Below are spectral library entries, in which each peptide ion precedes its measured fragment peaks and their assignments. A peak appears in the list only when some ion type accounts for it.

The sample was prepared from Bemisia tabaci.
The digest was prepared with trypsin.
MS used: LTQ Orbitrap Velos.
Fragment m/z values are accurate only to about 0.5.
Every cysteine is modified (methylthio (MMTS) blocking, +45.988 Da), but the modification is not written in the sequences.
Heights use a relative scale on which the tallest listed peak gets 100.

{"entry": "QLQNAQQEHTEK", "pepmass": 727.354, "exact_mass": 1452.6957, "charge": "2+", "ms2": [[514.2, 2, "y4"], [538.3, 4, "b5-NH3"], [606.9, 2, "y10(2+)"], [643.3, 2, "y5"], [663.5, 2, "y11(2+)"], [683.3, 2, "b6"], [718.6, 100, "prec-H2O(2+)"], [719.3, 32, "prec-NH3(2+)"], [771.3, 2, "y6"], [899.3, 2, "y7"]]}
Probability correct: 0.99

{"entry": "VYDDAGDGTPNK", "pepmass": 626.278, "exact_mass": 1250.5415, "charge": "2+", "ms2": [[235.2, 21, "a2"], [263.2, 16, "b2"], [459.4, 10, "y4"], [493.2, 15, "b4"], [498.4, 5, "y5-H2O"], [516.3, 12, "y5"], [536.2, 7, "a5"], [546.3, 5, "b5-H2O"], [564.2, 16, "b5"], [565.3, 4, "b5 13C"], [576.9, 14, "y11(2+)"], [603.2, 4, "b6-H2O"], [617.4, 71, "prec-H2O(2+)"], [688.3, 45, "y7"], [689.3, 11, "y7 13C"], [736.3, 11, "b7"], [759.4, 20, "y8"], [760.3, 5, "y8 13C"], [793.2, 5, "b8"], [874.3, 21, "y9"], [875.4, 10, "y9 13C"], [876.3, 15, "b9-H2O"], [877.4, 7, "b9-H2O 13C"], [894.3, 26, "b9"], [895.4, 8, "b9 13C"], [971.3, 4, "y10-H2O"], [989.3, 100, "y10"], [990.3, 36, "y10 13C"], [1105.3, 3, "b11"], [1152.4, 6, "y11"]]}
Probability correct: 0.99

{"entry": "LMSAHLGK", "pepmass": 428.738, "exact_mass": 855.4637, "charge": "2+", "ms2": [[217.2, 22, "a2"], [245.2, 12, "b2"], [420.0, 51, "prec-H2O(2+)"], [454.4, 3, "y4"], [525.2, 4, "y5"], [526.3, 1, "y5 13C"], [540.2, 2, "b5"], [594.3, 4, "y6-H2O"], [612.3, 100, "y6"], [613.3, 21, "y6 13C"], [653.3, 4, "b6"], [682.3, 5, "a7"], [743.3, 8, "y7"], [744.4, 3, "y7 13C"]]}
Probability correct: 0.99

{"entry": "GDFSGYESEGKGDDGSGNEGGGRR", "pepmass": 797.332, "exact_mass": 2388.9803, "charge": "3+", "ms2": [[473.9, 41, "y15(3+) or y10(2+)"], [531.4, 25, "y11(2+)"], [617.4, 15, "y13(2+)"], [662.3, 22, "y20(3+)"], [681.5, 5, "y14(2+)"], [691.2, 31, "y21(3+)"], [710.0, 24, "y15(2+)"], [740.2, 100, "y22(3+)"], [756.5, 3, "b7"], [774.5, 8, "y16(2+)"], [778.4, 13, "y23(3+)"], [785.7, 16, "b16-H2O(2+)"], [818.0, 28, "y17(2+)"], [873.6, 13, "y18-H2O(2+)"], [882.5, 34, "y18(2+)"], [946.3, 9, "y10"], [947.4, 3, "y10 13C"], [964.0, 21, "y19(2+)"], [992.5, 52, "y20(2+)"], [1036.0, 34, "y21(2+)"], [1061.3, 4, "y11"], [1108.5, 3, "b23(2+)"], [1109.6, 7, "y22(2+)"], [1444.4, 9, "b14"], [1445.4, 5, "b14 13C"]]}
Probability correct: 0.99